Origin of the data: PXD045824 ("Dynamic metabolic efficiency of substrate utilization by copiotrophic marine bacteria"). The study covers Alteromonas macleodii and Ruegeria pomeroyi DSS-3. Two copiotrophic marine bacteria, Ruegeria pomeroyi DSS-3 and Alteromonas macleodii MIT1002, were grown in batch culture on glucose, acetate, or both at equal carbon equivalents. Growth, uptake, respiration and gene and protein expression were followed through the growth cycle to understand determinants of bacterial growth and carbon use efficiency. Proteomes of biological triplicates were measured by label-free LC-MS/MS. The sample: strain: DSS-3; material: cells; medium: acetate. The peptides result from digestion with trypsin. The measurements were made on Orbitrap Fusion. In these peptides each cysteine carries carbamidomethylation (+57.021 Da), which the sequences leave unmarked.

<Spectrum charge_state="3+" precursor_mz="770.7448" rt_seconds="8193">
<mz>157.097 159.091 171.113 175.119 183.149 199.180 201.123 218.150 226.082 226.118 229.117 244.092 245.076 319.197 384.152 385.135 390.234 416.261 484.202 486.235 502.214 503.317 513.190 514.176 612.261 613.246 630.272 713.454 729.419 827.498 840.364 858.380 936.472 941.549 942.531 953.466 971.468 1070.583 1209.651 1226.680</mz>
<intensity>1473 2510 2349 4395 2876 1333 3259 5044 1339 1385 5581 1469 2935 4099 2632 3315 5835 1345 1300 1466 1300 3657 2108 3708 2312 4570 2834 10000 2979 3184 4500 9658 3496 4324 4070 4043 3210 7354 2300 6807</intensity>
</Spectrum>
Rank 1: QSADEVLDLLGVENNPILATAK
Probability: 0.99
Lower-ranked matches: -
Mods: none
Molecular formula: C100H168N26O36
Calculated monoisotopic mass: 2309.2115 Da
Intensity explained: 74%
Bond coverage: 12 of 21
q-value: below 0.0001
Source protein: Citrate synthase (gltA, Q5LRH1)
Species: Ruegeria pomeroyi
Residues whose order the peaks leave open: Q1-V6, L7-D8, G11-V12, P16-I17, A21-K22
Annotated peaks: 713.45 y(7), 858.38 b(8), 1070.58 y(10), 1226.68 y(12), 390.23 y(4), 229.12 internal EV, 218.15 y(2), 613.25 b(6)-NH3, 941.55 y(9), 319.20 y(3), 514.18 b(5)-NH3, 503.32 y(5), 385.14 b(4)-NH3, 201.12 y(2)-NH3, 971.47 b(9), 827.50 y(8), 245.08 internal DE, 630.27 b(6), 384.15 b(4)-H2O, 171.11 internal LG, 612.26 b(6)-H2O, 1209.65 y(12)-NH3, 513.19 b(5)-H2O, 157.10 internal GV, 244.09 internal EN, 226.08 internal EN-H2O